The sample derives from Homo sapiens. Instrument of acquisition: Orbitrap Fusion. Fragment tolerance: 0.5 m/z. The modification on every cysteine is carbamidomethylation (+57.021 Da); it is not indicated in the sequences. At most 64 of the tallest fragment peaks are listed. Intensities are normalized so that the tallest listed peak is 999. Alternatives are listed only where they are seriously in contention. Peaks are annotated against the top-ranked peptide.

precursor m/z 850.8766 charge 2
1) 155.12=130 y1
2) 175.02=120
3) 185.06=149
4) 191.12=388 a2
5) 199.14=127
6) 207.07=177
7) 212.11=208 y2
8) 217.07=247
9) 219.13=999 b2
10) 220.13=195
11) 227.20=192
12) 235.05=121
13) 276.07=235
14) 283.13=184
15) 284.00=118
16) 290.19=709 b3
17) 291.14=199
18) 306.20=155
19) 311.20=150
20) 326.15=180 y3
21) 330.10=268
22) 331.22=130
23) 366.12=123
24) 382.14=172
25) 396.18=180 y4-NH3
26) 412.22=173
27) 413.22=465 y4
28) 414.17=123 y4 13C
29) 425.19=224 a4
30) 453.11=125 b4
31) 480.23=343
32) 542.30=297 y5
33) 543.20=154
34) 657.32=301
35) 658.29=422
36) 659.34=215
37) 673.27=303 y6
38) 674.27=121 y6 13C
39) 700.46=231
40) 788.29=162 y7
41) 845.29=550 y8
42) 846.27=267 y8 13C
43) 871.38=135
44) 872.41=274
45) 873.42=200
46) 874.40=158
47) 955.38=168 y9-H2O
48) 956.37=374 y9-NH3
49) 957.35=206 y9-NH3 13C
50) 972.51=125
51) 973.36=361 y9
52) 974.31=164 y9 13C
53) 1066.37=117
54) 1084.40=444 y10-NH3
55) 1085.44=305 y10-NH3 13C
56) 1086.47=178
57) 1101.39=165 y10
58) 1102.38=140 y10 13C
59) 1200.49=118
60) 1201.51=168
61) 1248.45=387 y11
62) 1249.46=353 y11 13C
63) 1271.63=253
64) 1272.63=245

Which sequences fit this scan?
FAAYFQQGDMESNGK[Label:13C(6)15N(2)] 0.99

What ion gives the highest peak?
Peak at m/z 219.13, assigned b2: the first 2 residues (FA), charge 1+.

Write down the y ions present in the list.
y1, y2, y3, y4, y5, y6, y7, y8, y9, y10 and y11.

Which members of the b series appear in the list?
b2, b3 and b4.